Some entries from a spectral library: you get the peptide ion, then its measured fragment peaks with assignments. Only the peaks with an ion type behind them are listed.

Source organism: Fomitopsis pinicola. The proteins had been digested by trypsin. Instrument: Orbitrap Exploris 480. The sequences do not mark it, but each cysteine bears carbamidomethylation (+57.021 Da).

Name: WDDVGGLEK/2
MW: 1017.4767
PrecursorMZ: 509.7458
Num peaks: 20
129.102 23 y1-18
130.086 11 y1-17
147.113 20 y1
159.092 100 Imm-W
228.134 7 GGL internal
231.061 3 DD internal
243.135 3 y5-18^2
258.145 17 y2-18
276.156 14 y2
302.115 3 b2
329.144 3 DVGG internal
357.176 5 GGLE internal
389.240 9 y3
417.142 4 b3
446.264 12 y4
501.233 11 precursor-17^2
503.282 43 y5
602.350 29 y6
717.375 30 y7
832.401 50 y8
Posterior probability: 0.99

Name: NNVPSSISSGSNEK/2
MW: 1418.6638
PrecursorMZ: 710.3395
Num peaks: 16
201.098 5 a2
212.067 21 b2-17
229.093 100 b2
311.136 7 b3-17
328.162 35 b3
534.253 5 y5
546.762 4 y11^2
547.263 4 y11^2 M+1
621.288 7 y6
708.313 17 y7
821.393 4 y8
908.426 9 y9
995.462 10 y10
1074.510 6 y11-18
1075.501 6 y11-17
1092.516 89 y11
Posterior probability: 0.99